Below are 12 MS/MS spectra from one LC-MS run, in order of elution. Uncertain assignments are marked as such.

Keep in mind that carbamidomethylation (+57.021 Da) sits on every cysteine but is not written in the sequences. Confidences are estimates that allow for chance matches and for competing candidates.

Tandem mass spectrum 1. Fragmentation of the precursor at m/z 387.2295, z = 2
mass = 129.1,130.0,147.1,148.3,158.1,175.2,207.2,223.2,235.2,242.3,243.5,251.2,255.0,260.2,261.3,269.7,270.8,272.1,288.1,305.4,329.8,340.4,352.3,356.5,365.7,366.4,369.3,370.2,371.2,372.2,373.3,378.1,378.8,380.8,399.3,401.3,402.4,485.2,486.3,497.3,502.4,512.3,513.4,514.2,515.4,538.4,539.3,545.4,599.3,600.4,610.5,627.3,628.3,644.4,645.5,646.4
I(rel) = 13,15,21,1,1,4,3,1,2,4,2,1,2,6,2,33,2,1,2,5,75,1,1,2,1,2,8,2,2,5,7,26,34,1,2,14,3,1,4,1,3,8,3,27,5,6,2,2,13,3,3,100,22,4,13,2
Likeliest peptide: AGASNIIK
Probability correct: 0.55
Alternatives: DKQAAIK 0.05
The evidence is split between these peptides.
Ions assigned for the leading candidate:
y1 147.1
y2 260.2
y3 373.3
y6 645.5
b2 129.1
b5 401.3
b6 514.2
b7 627.3
y1-NH3 130.0
y2-H2O 242.3
parent-H2O²⁺ 378.1
b5 iso1 402.4
b6 iso1 515.4
y6 iso1 646.4

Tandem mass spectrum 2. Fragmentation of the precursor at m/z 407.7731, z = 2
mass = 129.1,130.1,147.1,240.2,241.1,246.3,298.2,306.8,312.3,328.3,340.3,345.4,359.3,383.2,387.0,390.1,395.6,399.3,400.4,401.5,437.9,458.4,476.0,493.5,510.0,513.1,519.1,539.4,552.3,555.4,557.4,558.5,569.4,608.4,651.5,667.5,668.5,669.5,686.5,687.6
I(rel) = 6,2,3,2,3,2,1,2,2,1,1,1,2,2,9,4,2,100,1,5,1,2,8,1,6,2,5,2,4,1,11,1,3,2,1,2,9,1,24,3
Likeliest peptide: KEVVLVK
Probability correct: 0.98
Theoretical neutral mass: 813.5324 Da | Bond coverage: 5 of 6 | Source protein: ADP-ribose pyrophosphatase (NWMN_1407, A0A0H3K893)
Ions assigned:
y1 147.1
y2 246.3
y4 458.4
y5 557.4
y6 686.5
b5 569.4
b6 668.5
y1-H2O 129.1
b2-NH3 241.1
y5 iso1 558.5
y6 iso1 687.6

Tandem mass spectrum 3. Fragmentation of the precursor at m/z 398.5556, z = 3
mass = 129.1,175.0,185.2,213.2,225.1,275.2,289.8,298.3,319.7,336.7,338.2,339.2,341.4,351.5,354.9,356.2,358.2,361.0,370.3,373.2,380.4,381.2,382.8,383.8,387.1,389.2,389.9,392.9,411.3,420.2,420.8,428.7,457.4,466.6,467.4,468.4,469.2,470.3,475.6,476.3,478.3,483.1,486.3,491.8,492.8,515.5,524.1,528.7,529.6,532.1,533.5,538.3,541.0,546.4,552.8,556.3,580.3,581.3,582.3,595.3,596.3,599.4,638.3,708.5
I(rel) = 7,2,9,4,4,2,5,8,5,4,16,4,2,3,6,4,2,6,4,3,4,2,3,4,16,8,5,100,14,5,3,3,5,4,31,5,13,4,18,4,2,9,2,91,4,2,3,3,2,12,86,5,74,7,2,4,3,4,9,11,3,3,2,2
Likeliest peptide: TRDTFEALIK
Probability correct: 0.35
Alternatives: EDQIKKSFAK 0.25
The evidence is split between these peptides.
Ions assigned for the leading candidate:
y8²⁺ 469.2
b8²⁺ 467.4
b7²⁺ or y7²⁺ 411.3
parent-H2O³⁺ 392.9

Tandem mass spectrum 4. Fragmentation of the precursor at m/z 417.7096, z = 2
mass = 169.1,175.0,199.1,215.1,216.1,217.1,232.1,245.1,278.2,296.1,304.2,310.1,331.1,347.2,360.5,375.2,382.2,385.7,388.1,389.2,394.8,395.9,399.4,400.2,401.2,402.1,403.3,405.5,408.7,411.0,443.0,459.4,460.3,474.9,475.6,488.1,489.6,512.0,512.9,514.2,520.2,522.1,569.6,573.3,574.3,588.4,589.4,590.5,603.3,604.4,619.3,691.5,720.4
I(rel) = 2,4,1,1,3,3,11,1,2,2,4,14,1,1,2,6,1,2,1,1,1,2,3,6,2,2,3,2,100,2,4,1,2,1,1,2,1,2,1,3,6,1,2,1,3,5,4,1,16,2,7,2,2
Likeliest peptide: MLDKDGR
Probability correct: 0.50
Alternatives: LM[+15.9949]NEVGR 0.05
The evidence is split between these peptides.
Ions assigned for the leading candidate:
y1 175.0
y2 232.1
b5 603.3
a2 217.1
parent-H2O²⁺ 408.7
b5 iso1 604.4

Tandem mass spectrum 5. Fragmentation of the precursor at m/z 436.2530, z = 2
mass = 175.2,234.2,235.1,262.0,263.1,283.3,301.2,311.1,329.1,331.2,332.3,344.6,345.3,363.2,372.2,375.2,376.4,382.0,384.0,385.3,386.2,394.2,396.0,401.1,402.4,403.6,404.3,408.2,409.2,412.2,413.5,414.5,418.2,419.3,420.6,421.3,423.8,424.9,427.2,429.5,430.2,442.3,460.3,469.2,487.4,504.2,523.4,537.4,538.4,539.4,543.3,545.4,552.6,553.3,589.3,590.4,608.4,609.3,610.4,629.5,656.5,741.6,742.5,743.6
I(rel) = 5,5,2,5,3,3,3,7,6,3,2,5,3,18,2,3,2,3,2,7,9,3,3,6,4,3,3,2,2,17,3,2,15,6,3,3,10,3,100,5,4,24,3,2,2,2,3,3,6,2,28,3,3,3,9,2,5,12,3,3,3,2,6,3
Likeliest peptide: AGSLTGPLR
Probability correct: 0.98
Theoretical neutral mass: 870.4923 Da | Bond coverage: 5 of 8 | Source protein: Holliday junction branch migration complex subunit RuvB (ruvB, A6QHI3)
Ions assigned:
y1 175.2
y3 385.3
y4 442.3
y5 543.3
y6 656.5
b4 329.1
b5 430.2
y7-H2O²⁺ 363.2
b4-H2O 311.1
b5-H2O 412.2
b6-H2O 469.2
parent-H2O²⁺ 427.2

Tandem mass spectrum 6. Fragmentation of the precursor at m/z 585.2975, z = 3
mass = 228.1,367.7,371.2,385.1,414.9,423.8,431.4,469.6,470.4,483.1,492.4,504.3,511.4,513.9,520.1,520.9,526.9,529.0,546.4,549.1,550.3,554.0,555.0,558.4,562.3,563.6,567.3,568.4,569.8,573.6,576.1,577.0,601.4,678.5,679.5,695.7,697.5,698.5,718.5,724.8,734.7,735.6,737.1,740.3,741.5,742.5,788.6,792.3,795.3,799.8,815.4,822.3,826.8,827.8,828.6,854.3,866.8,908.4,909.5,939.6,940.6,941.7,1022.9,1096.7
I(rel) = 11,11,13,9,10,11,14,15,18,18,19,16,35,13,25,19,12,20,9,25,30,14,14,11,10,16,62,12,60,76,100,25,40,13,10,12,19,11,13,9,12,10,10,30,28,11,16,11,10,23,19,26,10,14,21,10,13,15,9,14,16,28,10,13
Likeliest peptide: unidentified

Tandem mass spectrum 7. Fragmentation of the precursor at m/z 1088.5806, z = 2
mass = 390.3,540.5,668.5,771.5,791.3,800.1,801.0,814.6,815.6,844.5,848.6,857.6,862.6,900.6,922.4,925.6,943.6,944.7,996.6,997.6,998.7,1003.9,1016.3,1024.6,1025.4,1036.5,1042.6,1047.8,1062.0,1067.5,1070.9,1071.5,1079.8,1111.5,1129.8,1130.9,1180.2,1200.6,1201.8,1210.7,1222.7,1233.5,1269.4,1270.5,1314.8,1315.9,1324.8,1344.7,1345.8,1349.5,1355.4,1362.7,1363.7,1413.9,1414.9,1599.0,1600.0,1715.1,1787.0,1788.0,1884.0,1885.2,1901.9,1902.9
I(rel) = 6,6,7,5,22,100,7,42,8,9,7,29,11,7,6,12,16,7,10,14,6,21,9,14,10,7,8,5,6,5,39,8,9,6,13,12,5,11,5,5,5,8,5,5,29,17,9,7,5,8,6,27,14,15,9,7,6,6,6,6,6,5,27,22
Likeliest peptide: no peptide assigned

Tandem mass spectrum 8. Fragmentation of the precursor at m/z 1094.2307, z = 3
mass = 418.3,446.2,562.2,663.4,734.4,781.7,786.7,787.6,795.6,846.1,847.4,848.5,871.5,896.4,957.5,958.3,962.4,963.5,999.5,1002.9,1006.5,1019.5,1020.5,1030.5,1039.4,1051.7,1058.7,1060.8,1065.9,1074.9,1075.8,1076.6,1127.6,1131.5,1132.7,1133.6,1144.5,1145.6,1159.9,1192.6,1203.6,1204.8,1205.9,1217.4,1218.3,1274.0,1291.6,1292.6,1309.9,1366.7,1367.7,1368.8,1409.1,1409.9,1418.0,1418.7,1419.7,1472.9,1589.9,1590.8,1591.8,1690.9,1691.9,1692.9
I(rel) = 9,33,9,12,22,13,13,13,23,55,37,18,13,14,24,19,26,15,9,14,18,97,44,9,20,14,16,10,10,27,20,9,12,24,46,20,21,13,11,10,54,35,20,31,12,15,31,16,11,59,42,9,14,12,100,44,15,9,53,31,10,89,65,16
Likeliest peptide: unknown

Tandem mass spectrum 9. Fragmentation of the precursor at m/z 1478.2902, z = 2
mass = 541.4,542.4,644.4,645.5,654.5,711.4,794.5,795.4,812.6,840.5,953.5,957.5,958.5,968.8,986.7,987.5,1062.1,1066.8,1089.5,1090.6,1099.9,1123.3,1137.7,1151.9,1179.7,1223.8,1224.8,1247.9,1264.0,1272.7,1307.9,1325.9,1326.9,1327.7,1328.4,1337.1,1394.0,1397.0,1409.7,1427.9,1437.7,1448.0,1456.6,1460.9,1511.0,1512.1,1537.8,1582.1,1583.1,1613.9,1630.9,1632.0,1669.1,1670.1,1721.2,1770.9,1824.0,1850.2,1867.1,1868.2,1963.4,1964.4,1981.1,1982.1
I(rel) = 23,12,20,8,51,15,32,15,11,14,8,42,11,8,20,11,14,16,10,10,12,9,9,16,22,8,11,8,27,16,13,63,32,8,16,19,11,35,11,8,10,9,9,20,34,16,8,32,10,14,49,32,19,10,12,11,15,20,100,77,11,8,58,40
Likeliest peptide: none found

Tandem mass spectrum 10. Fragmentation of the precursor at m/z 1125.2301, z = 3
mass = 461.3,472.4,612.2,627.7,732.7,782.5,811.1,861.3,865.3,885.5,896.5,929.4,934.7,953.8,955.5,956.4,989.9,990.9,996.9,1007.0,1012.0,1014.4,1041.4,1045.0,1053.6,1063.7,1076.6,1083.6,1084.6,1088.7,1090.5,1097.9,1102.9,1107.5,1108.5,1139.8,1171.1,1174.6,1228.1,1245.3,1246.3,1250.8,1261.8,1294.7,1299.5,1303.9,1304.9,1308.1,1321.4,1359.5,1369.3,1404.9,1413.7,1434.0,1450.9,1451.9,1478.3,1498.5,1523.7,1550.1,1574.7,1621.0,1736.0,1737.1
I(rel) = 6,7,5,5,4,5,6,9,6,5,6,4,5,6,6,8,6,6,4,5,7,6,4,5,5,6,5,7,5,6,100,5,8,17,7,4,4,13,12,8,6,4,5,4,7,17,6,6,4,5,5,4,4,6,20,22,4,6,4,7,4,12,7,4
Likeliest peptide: unassigned

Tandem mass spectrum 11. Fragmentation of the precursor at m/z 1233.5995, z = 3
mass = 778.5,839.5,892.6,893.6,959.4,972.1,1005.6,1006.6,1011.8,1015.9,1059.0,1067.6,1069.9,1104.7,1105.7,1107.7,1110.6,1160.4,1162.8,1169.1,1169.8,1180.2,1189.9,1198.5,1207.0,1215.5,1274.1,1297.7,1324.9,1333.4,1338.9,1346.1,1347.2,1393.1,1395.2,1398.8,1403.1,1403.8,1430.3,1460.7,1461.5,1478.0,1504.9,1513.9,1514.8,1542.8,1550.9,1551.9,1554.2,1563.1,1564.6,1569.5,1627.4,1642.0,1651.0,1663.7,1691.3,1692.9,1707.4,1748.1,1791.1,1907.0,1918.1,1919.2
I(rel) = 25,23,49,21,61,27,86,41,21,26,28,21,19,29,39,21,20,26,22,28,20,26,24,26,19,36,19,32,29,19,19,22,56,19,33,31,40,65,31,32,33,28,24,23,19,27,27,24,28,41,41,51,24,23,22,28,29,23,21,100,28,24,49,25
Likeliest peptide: unidentified

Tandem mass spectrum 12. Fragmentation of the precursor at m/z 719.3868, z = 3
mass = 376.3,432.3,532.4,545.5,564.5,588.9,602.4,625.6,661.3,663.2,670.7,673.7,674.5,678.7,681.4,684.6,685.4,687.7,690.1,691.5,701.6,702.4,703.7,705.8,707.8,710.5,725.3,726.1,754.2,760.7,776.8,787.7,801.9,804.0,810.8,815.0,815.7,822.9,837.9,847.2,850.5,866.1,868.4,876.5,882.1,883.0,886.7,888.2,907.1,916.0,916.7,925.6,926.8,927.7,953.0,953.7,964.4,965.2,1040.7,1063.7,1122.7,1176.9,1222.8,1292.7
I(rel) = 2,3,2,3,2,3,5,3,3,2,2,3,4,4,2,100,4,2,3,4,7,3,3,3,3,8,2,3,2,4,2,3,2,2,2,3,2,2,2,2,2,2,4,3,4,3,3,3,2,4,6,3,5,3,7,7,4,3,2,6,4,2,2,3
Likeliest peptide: not identified

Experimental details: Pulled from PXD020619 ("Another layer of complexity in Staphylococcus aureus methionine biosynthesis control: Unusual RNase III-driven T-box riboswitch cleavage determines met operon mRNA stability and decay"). This one is from Staphylococcus aureus subsp. aureus str. Newman. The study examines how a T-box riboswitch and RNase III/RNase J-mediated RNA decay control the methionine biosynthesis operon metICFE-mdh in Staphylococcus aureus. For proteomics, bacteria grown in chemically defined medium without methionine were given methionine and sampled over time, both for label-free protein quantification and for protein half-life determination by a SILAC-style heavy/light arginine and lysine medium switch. The sample: strain: Newman; material: cells; medium: chemically defined medium without methionine; treatment: methionine addition after methionine deprivation; dose: 10 mM methionine; time: 240 min after methionine addition; method: Orbitrap Elite, label-free. Enzymatic digestion was performed using trypsin. The fragmentation method was CID. The fragment scans are low resolution (about ±0.5 m/z).